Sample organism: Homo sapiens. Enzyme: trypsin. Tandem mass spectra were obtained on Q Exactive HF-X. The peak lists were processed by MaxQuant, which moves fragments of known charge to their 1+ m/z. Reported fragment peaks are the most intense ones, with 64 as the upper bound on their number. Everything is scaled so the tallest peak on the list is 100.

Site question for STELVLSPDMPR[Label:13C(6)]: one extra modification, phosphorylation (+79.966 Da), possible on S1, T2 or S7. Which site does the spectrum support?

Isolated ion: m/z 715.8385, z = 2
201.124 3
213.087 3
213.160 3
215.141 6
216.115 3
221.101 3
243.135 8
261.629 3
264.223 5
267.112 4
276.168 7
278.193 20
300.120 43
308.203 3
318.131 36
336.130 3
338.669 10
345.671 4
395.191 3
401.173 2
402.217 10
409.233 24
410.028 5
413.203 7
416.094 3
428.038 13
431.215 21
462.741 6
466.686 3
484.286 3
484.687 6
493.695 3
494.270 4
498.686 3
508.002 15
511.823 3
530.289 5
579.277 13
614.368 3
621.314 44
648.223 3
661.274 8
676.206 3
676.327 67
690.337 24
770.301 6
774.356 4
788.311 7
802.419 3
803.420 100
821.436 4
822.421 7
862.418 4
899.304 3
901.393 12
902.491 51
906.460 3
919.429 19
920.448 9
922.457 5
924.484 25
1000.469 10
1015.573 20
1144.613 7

The position is S7, as in STELVLS[Phospho]PDMPR[Label:13C(6)]. The fragment evidence, b3 at 318.131, b4 at 431.215 and y7 at 901.393, agrees with S7 but not with T2. Take b3 at 318.131, b4 at 431.215 and y7 at 901.393: this evidence fits S7 and not S1.

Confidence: 99%
Explained peaks: 213.087 int PD, 213.160 int LV, 215.141 int EL-CO, 243.135 int EL, 278.193 y2, 300.120 b3-H2O, 318.131 b3, 345.671 y6-H3PO4^2, 402.217 y7-H3PO4^2, 409.233 y3, 413.203 b4-H2O, 431.215 b4, 530.289 b5, 621.314 y5, 690.337 y6-H3PO4, 770.301 y6-H2O, 788.311 y6, 803.420 y7-H3PO4, 901.393 y7, 902.491 y8-H3PO4, 1000.469 y8, 1015.573 y9-H3PO4, 1144.613 y10-H3PO4